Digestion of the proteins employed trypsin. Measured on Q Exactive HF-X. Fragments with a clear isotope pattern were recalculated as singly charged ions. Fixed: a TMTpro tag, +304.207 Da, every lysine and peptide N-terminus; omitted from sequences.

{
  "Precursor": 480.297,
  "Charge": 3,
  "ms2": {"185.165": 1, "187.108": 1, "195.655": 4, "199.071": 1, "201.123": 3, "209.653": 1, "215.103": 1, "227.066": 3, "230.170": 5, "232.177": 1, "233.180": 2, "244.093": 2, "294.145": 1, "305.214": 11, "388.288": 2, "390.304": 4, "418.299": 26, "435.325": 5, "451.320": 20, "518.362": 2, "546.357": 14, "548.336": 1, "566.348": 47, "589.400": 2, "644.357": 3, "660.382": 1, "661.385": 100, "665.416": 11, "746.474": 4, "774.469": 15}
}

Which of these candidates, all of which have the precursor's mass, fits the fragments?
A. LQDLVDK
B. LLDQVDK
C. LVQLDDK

A.

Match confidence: 99%
Interpreted peaks: y1 451.320, y2 566.348, y3 665.416, b1 418.299, b2 546.357, b3 661.385, b4 774.469, y2-H2O 548.336, b3-NH3 644.357, a1 390.304, a2 518.362, a4 746.474, int(VD-CO) 187.108, int(VD) 215.103, int(QD) 244.093, intact tag 305.214